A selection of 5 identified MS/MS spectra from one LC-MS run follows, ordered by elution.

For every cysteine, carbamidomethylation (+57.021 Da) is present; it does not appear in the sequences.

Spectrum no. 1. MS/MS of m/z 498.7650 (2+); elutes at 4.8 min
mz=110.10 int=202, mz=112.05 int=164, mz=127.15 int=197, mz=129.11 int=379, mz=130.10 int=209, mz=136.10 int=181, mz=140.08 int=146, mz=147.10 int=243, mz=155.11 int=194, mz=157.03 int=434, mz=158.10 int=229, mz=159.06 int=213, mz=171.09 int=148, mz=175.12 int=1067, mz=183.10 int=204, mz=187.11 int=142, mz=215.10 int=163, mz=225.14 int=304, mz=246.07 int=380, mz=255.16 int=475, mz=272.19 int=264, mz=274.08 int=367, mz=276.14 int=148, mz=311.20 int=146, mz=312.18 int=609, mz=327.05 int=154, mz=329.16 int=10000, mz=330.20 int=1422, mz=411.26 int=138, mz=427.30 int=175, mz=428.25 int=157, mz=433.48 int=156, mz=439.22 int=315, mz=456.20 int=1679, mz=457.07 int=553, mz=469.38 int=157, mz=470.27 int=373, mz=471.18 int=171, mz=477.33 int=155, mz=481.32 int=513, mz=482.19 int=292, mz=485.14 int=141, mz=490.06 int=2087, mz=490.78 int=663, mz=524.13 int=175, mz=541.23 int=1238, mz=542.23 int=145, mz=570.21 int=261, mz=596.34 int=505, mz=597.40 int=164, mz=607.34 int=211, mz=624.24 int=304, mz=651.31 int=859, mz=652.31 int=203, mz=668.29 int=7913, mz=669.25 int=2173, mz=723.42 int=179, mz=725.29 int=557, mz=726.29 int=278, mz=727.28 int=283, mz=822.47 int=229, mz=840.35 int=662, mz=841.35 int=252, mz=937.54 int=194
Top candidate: RLGEPDGPR - 99%
Calculated monoisotopic mass: 995.5148 Da
Protein's organism: Homo sapiens
Annotated peaks:
mz=110.10 int=202 = n/a, mz=112.05 int=164 = n/a, mz=127.15 int=197 = n/a, mz=129.11 int=379 = a1, mz=130.10 int=209 = n/a, mz=136.10 int=181 = n/a, mz=140.08 int=146 = n/a, mz=147.10 int=243 = n/a, mz=155.11 int=194 = n/a, mz=157.03 int=434 = y1-H2O, mz=158.10 int=229 = n/a, mz=159.06 int=213 = n/a, mz=171.09 int=148 = n/a, mz=175.12 int=1067 = y1, mz=183.10 int=204 = n/a, mz=187.11 int=142 = n/a, mz=215.10 int=163 = n/a, mz=225.14 int=304 = n/a, mz=246.07 int=380 = n/a, mz=255.16 int=475 = y2-NH3, mz=272.19 int=264 = y2, mz=274.08 int=367 = n/a, mz=276.14 int=148 = n/a, mz=311.20 int=146 = n/a, mz=312.18 int=609 = y3-NH3, mz=327.05 int=154 = n/a, mz=329.16 int=10000 = y3, mz=330.20 int=1422 = n/a, mz=411.26 int=138 = n/a, mz=427.30 int=175 = n/a, mz=428.25 int=157 = n/a, mz=433.48 int=156 = n/a, mz=439.22 int=315 = b4-NH3, mz=456.20 int=1679 = b4, mz=457.07 int=553 = b4 isotope, mz=469.38 int=157 = n/a, mz=470.27 int=373 = n/a, mz=471.18 int=171 = n/a, mz=477.33 int=155 = n/a, mz=481.32 int=513 = n/a, mz=482.19 int=292 = n/a, mz=485.14 int=141 = n/a, mz=490.06 int=2087 = parent-H2O++, mz=490.78 int=663 = n/a, mz=524.13 int=175 = n/a, mz=541.23 int=1238 = y5, mz=542.23 int=145 = y5 isotope, mz=570.21 int=261 = n/a, mz=596.34 int=505 = n/a, mz=597.40 int=164 = n/a, mz=607.34 int=211 = n/a, mz=624.24 int=304 = n/a, mz=651.31 int=859 = b6-NH3, mz=652.31 int=203 = n/a, mz=668.29 int=7913 = b6, mz=669.25 int=2173 = b6 isotope, mz=723.42 int=179 = n/a, mz=725.29 int=557 = b7, mz=726.29 int=278 = b7 isotope, mz=727.28 int=283 = y7, mz=822.47 int=229 = n/a, mz=840.35 int=662 = y8, mz=841.35 int=252 = y8 isotope, mz=937.54 int=194 = n/a

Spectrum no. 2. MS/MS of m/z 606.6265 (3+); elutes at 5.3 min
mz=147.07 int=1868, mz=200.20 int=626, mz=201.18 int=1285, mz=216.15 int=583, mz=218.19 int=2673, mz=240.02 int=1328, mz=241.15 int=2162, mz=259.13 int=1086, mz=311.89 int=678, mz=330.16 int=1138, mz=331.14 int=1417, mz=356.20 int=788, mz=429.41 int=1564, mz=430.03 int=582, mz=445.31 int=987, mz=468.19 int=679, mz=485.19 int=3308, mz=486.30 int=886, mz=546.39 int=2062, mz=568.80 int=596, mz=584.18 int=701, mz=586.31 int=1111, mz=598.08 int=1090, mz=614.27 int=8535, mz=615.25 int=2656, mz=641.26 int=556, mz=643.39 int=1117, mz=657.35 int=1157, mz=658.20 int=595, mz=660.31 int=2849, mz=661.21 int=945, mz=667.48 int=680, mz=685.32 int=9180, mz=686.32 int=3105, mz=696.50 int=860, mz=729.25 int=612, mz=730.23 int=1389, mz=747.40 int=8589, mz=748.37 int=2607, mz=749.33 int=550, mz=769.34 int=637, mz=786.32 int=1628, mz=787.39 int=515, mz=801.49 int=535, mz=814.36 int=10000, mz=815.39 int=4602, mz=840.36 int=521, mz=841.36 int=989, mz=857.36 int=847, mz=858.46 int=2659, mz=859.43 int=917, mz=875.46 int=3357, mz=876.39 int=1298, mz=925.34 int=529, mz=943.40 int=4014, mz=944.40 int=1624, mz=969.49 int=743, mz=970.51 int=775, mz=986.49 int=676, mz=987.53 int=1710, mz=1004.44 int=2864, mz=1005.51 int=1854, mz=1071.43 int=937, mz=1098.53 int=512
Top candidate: RQAEEAEEQSNTNLAK - 99%
Calculated monoisotopic mass: 1816.8551 Da
Protein's organism: Homo sapiens
Annotated peaks:
mz=147.07 int=1868 = y1, mz=200.20 int=626 = y2-H2O, mz=201.18 int=1285 = y2-NH3, mz=216.15 int=583 = n/a, mz=218.19 int=2673 = y2, mz=240.02 int=1328 = n/a, mz=241.15 int=2162 = n/a, mz=259.13 int=1086 = n/a, mz=311.89 int=678 = n/a, mz=330.16 int=1138 = n/a, mz=331.14 int=1417 = y3, mz=356.20 int=788 = b3, mz=429.41 int=1564 = y8-H2O++, mz=430.03 int=582 = n/a, mz=445.31 int=987 = y4, mz=468.19 int=679 = b4-NH3, mz=485.19 int=3308 = b4, mz=486.30 int=886 = b4 isotope, mz=546.39 int=2062 = y5, mz=568.80 int=596 = n/a, mz=584.18 int=701 = n/a, mz=586.31 int=1111 = a5, mz=598.08 int=1090 = n/a, mz=614.27 int=8535 = b5, mz=615.25 int=2656 = b5 isotope, mz=641.26 int=556 = n/a, mz=643.39 int=1117 = y6-NH3, mz=657.35 int=1157 = a6, mz=658.20 int=595 = n/a, mz=660.31 int=2849 = y6, mz=661.21 int=945 = y6 isotope, mz=667.48 int=680 = y12++, mz=685.32 int=9180 = b6, mz=686.32 int=3105 = b6 isotope, mz=696.50 int=860 = n/a, mz=729.25 int=612 = n/a, mz=730.23 int=1389 = n/a, mz=747.40 int=8589 = y7, mz=748.37 int=2607 = y7 isotope, mz=749.33 int=550 = n/a, mz=769.34 int=637 = n/a, mz=786.32 int=1628 = a7, mz=787.39 int=515 = n/a, mz=801.49 int=535 = n/a, mz=814.36 int=10000 = b7, mz=815.39 int=4602 = b7 isotope, mz=840.36 int=521 = n/a, mz=841.36 int=989 = n/a, mz=857.36 int=847 = n/a, mz=858.46 int=2659 = y8-NH3, mz=859.43 int=917 = y8-NH3 isotope, mz=875.46 int=3357 = y8, mz=876.39 int=1298 = y8 isotope, mz=925.34 int=529 = b8-H2O, mz=943.40 int=4014 = b8, mz=944.40 int=1624 = b8 isotope, mz=969.49 int=743 = n/a, mz=970.51 int=775 = n/a, mz=986.49 int=676 = y9-H2O, mz=987.53 int=1710 = n/a, mz=1004.44 int=2864 = y9, mz=1005.51 int=1854 = y9 isotope, mz=1071.43 int=937 = b9, mz=1098.53 int=512 = n/a

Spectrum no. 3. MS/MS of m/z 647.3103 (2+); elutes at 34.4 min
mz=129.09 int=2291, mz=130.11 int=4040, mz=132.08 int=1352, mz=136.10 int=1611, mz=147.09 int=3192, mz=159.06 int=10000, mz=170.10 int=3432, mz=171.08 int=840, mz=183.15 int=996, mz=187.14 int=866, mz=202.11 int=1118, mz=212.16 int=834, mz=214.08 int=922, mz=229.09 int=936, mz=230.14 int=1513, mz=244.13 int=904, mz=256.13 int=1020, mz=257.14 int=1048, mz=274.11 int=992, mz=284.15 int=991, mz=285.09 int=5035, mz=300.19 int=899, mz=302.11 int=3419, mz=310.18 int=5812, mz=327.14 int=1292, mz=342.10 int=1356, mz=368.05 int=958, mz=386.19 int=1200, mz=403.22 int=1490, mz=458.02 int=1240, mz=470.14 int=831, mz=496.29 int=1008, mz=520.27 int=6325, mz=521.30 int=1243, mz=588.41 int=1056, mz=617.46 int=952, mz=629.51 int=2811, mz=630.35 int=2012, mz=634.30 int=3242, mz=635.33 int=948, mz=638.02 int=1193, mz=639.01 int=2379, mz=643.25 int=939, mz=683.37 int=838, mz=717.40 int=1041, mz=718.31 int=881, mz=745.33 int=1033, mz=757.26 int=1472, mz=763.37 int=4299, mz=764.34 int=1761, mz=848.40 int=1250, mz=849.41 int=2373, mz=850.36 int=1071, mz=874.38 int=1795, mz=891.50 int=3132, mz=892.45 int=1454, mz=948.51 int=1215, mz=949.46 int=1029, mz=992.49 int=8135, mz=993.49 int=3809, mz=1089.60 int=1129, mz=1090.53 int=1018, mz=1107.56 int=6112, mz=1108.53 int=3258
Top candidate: WDTQENPIYK - 99%
Calculated monoisotopic mass: 1292.6037 Da
Protein's organism: Homo sapiens
Annotated peaks:
mz=129.09 int=2291 = y1-H2O, mz=130.11 int=4040 = y1-NH3, mz=132.08 int=1352 = n/a, mz=136.10 int=1611 = imm Y, mz=147.09 int=3192 = y1, mz=159.06 int=10000 = n/a, mz=170.10 int=3432 = n/a, mz=171.08 int=840 = n/a, mz=183.15 int=996 = n/a, mz=187.14 int=866 = n/a, mz=202.11 int=1118 = n/a, mz=212.16 int=834 = n/a, mz=214.08 int=922 = n/a, mz=229.09 int=936 = n/a, mz=230.14 int=1513 = n/a, mz=244.13 int=904 = n/a, mz=256.13 int=1020 = n/a, mz=257.14 int=1048 = n/a, mz=274.11 int=992 = a2, mz=284.15 int=991 = b2-H2O, mz=285.09 int=5035 = n/a, mz=300.19 int=899 = n/a, mz=302.11 int=3419 = b2, mz=310.18 int=5812 = y2, mz=327.14 int=1292 = n/a, mz=342.10 int=1356 = n/a, mz=368.05 int=958 = n/a, mz=386.19 int=1200 = n/a, mz=403.22 int=1490 = b3, mz=458.02 int=1240 = n/a, mz=470.14 int=831 = n/a, mz=496.29 int=1008 = n/a, mz=520.27 int=6325 = y4, mz=521.30 int=1243 = y4 isotope, mz=588.41 int=1056 = n/a, mz=617.46 int=952 = n/a, mz=629.51 int=2811 = n/a, mz=630.35 int=2012 = n/a, mz=634.30 int=3242 = y5, mz=635.33 int=948 = y5 isotope, mz=638.02 int=1193 = n/a, mz=639.01 int=2379 = n/a, mz=643.25 int=939 = b5-NH3, mz=683.37 int=838 = n/a, mz=717.40 int=1041 = n/a, mz=718.31 int=881 = n/a, mz=745.33 int=1033 = y6-H2O, mz=757.26 int=1472 = b6-NH3, mz=763.37 int=4299 = y6, mz=764.34 int=1761 = y6 isotope, mz=848.40 int=1250 = n/a, mz=849.41 int=2373 = n/a, mz=850.36 int=1071 = n/a, mz=874.38 int=1795 = y7-NH3, mz=891.50 int=3132 = y7, mz=892.45 int=1454 = y7 isotope, mz=948.51 int=1215 = n/a, mz=949.46 int=1029 = n/a, mz=992.49 int=8135 = y8, mz=993.49 int=3809 = y8 isotope, mz=1089.60 int=1129 = n/a, mz=1090.53 int=1018 = n/a, mz=1107.56 int=6112 = y9, mz=1108.53 int=3258 = y9 isotope

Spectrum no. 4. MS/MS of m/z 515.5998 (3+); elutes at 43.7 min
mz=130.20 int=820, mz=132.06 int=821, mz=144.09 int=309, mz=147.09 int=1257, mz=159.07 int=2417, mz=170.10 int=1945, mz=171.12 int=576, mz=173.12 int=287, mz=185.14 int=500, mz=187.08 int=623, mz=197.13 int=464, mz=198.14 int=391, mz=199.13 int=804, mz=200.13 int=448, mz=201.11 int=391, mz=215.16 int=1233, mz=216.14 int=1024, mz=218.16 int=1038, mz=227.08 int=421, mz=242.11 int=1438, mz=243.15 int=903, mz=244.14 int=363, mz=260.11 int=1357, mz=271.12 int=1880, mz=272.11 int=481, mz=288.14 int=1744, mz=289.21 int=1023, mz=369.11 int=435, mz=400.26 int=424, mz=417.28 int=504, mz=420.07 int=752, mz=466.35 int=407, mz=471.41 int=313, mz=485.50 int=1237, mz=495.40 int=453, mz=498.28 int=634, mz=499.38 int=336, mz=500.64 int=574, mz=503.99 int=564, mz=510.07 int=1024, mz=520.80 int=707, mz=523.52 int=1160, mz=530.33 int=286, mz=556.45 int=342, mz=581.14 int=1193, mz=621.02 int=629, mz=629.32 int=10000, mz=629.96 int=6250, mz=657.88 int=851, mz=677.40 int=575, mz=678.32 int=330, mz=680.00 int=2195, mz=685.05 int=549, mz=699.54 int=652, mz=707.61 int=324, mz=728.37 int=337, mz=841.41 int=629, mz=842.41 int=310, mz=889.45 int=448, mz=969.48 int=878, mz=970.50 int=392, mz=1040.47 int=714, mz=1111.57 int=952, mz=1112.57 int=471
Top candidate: WTPDRPDFLQAAK - 99%
Calculated monoisotopic mass: 1543.7783 Da
Protein's organism: Homo sapiens
Annotated peaks:
mz=130.20 int=820 = y1-NH3, mz=132.06 int=821 = n/a, mz=144.09 int=309 = n/a, mz=147.09 int=1257 = y1, mz=159.07 int=2417 = imm W, mz=170.10 int=1945 = n/a, mz=171.12 int=576 = n/a, mz=173.12 int=287 = n/a, mz=185.14 int=500 = n/a, mz=187.08 int=623 = n/a, mz=197.13 int=464 = n/a, mz=198.14 int=391 = n/a, mz=199.13 int=804 = n/a, mz=200.13 int=448 = n/a, mz=201.11 int=391 = n/a, mz=215.16 int=1233 = n/a, mz=216.14 int=1024 = n/a, mz=218.16 int=1038 = y2, mz=227.08 int=421 = n/a, mz=242.11 int=1438 = n/a, mz=243.15 int=903 = n/a, mz=244.14 int=363 = n/a, mz=260.11 int=1357 = a2, mz=271.12 int=1880 = y3-H2O or b2-NH3, mz=272.11 int=481 = n/a, mz=288.14 int=1744 = b2, mz=289.21 int=1023 = n/a, mz=369.11 int=435 = n/a, mz=400.26 int=424 = y4-NH3, mz=417.28 int=504 = y4, mz=420.07 int=752 = n/a, mz=466.35 int=407 = n/a, mz=471.41 int=313 = n/a, mz=485.50 int=1237 = n/a, mz=495.40 int=453 = n/a, mz=498.28 int=634 = n/a, mz=499.38 int=336 = n/a, mz=500.64 int=574 = n/a, mz=503.99 int=564 = n/a, mz=510.07 int=1024 = n/a, mz=520.80 int=707 = n/a, mz=523.52 int=1160 = y9++, mz=530.33 int=286 = y5, mz=556.45 int=342 = n/a, mz=581.14 int=1193 = y10++, mz=621.02 int=629 = n/a, mz=629.32 int=10000 = n/a, mz=629.96 int=6250 = n/a, mz=657.88 int=851 = n/a, mz=677.40 int=575 = y6, mz=678.32 int=330 = y6 isotope, mz=680.00 int=2195 = y12++, mz=685.05 int=549 = n/a, mz=699.54 int=652 = n/a, mz=707.61 int=324 = n/a, mz=728.37 int=337 = n/a, mz=841.41 int=629 = n/a, mz=842.41 int=310 = n/a, mz=889.45 int=448 = y8, mz=969.48 int=878 = n/a, mz=970.50 int=392 = n/a, mz=1040.47 int=714 = n/a, mz=1111.57 int=952 = b9-NH3, mz=1112.57 int=471 = b9-NH3 isotope

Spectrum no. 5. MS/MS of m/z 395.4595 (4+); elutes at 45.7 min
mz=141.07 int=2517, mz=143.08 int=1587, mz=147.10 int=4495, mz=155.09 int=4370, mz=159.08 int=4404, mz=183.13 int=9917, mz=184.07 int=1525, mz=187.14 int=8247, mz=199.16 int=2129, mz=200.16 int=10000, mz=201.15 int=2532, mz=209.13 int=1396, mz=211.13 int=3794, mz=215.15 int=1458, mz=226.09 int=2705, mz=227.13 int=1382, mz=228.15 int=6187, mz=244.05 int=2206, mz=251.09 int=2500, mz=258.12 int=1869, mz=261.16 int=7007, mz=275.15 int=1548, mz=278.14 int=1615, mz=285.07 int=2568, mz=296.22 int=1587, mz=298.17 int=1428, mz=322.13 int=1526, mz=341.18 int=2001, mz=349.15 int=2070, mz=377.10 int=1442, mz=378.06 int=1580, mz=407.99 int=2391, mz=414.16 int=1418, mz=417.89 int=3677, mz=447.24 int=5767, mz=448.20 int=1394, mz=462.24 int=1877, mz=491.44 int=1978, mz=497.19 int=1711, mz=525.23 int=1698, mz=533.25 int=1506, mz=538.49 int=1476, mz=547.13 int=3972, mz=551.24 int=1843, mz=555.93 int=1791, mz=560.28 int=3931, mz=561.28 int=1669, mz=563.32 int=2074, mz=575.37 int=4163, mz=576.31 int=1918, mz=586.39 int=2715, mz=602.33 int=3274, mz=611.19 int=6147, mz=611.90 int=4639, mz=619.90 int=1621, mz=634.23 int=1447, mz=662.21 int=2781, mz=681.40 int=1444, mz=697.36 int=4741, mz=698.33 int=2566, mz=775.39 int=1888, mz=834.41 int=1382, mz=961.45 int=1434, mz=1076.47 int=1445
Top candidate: LNLQEFHHLWNK - 99%
Calculated monoisotopic mass: 1577.8103 Da
Protein's organism: Homo sapiens
Annotated peaks:
mz=141.07 int=2517 = n/a, mz=143.08 int=1587 = n/a, mz=147.10 int=4495 = y1, mz=155.09 int=4370 = n/a, mz=159.08 int=4404 = imm W, mz=183.13 int=9917 = n/a, mz=184.07 int=1525 = n/a, mz=187.14 int=8247 = n/a, mz=199.16 int=2129 = n/a, mz=200.16 int=10000 = a2, mz=201.15 int=2532 = n/a, mz=209.13 int=1396 = n/a, mz=211.13 int=3794 = b2-NH3, mz=215.15 int=1458 = n/a, mz=226.09 int=2705 = n/a, mz=227.13 int=1382 = n/a, mz=228.15 int=6187 = b2, mz=244.05 int=2206 = n/a, mz=251.09 int=2500 = n/a, mz=258.12 int=1869 = n/a, mz=261.16 int=7007 = y2, mz=275.15 int=1548 = n/a, mz=278.14 int=1615 = n/a, mz=285.07 int=2568 = n/a, mz=296.22 int=1587 = n/a, mz=298.17 int=1428 = n/a, mz=322.13 int=1526 = n/a, mz=341.18 int=2001 = b3, mz=349.15 int=2070 = y5++, mz=377.10 int=1442 = n/a, mz=378.06 int=1580 = n/a, mz=407.99 int=2391 = n/a, mz=414.16 int=1418 = n/a, mz=417.89 int=3677 = y6++, mz=447.24 int=5767 = y3, mz=448.20 int=1394 = y3 isotope, mz=462.24 int=1877 = n/a, mz=491.44 int=1978 = y7++, mz=497.19 int=1711 = n/a, mz=525.23 int=1698 = n/a, mz=533.25 int=1506 = n/a, mz=538.49 int=1476 = n/a, mz=547.13 int=3972 = n/a, mz=551.24 int=1843 = n/a, mz=555.93 int=1791 = y8++, mz=560.28 int=3931 = y4, mz=561.28 int=1669 = y4 isotope, mz=563.32 int=2074 = n/a, mz=575.37 int=4163 = n/a, mz=576.31 int=1918 = n/a, mz=586.39 int=2715 = n/a, mz=602.33 int=3274 = n/a, mz=611.19 int=6147 = n/a, mz=611.90 int=4639 = n/a, mz=619.90 int=1621 = y9++, mz=634.23 int=1447 = n/a, mz=662.21 int=2781 = n/a, mz=681.40 int=1444 = n/a, mz=697.36 int=4741 = y5, mz=698.33 int=2566 = y5 isotope, mz=775.39 int=1888 = n/a, mz=834.41 int=1382 = y6, mz=961.45 int=1434 = n/a, mz=1076.47 int=1445 = n/a

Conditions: organism=Homo sapiens. Sample conditions: material: skeletal muscle biopsy; clinical group: healthy (no neuromuscular disorder); extract: whole tissue protein lysate, tryptic digest. Cleaved with trypsin. The spectra come from Orbitrap Fusion Lumos, and fragmentation was by HCD. MS2 resolution: low (0.5 m/z tolerance).